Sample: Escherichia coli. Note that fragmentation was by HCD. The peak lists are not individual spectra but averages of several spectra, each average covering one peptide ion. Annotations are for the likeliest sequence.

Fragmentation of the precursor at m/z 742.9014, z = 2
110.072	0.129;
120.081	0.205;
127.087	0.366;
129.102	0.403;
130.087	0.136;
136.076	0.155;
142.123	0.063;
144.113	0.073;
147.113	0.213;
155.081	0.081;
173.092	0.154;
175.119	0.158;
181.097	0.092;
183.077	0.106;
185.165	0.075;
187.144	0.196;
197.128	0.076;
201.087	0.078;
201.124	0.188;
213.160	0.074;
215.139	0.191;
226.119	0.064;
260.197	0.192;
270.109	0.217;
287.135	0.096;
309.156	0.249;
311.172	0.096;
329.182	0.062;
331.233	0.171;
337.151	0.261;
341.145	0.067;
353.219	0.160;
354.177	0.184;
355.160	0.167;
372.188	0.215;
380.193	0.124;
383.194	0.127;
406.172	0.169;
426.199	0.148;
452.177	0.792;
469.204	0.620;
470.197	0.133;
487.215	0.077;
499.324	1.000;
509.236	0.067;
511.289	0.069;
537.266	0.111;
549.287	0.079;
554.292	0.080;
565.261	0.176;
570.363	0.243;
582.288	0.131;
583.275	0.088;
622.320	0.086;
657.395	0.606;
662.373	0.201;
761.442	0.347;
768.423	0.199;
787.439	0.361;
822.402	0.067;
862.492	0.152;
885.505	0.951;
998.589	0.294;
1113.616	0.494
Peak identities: 129.10 y1-H2O; 130.09 y1-NH3; 147.11 y1; 173.09 a2; 183.08 b2-H2O; 185.17 LV-CO internal; 201.09 b2; 213.16 LV internal; 260.20 y2; 287.14 K[Carbamyl]D internal; 311.17 APAA internal; 331.23 y3; 353.22 PAAL internal; 354.18 b3-H2O; 355.16 b3-NH3; 372.19 b3; 469.20 b4-H2O; 487.22 b4; 499.32 y5; 570.36 y6; 582.29 b5-H2O; 583.28 b5-NH3; 657.40 y7; 768.42 y8-H2O; 885.51 y9; 998.59 y10; 1113.62 y11
Candidate: EAK[Carbamyl]DLVESAPAALK
Confidence: 98%
Next best: nothing close
Modified residues: carbamylation on K3
Chemical formula: C64H109N17O23
Calculated monoisotopic mass: 1483.7882 Da
Intensity explained: 54%
Bond coverage: 10 of 13
Protein match: Large ribosomal subunit protein bL12 (rplL, P0A7K2)